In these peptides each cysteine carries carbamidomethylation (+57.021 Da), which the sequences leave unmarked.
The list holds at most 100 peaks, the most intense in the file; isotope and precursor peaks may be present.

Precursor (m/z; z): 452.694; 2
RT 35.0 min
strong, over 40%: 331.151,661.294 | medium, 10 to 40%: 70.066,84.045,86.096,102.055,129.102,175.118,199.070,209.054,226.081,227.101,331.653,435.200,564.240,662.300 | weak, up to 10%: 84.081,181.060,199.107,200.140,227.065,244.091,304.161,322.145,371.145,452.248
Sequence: ENPEMER - almost certain, 99%
Modified residues: none
Molecular formula: C35H57N11O15S
Theoretical neutral mass: 903.3756 Da
Explained intensity: 84%
Bonds covered: 5 of 6
Protein: Phosphoribosylformylglycinamidine synthase (purL, Q88P16)
Position in protein: 471-477
Observed mass: 903.373 Da
Order taken from the database: E1-N2
Peaks accounted for:
70.07 → immonium P
84.05 → immonium E-H2O
102.06 → a1
175.12 → y1
199.11 → internal PE-CO
226.08 → b2-H2O
227.07 → b2-NH3
227.10 → internal PE
244.09 → b2
304.16 → y2
322.15 → y5-H2O^2+
331.15 → y5^2+
331.65 → y5^2+ M+1
435.20 → y3
564.24 → y4
661.29 → y5
662.30 → y5 M+1

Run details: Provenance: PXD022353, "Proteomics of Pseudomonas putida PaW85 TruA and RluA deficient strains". Derived from Pseudomonas putida KT2440. Recorded for this sample: strain: PaW85 (KT2440 isogenic); material: whole cells; genotype: wild type; medium: M9 glucose + casamino acids; time: mid-log phase. Proteolytic enzyme: trypsin. MS instrument: LTQ Orbitrap XL.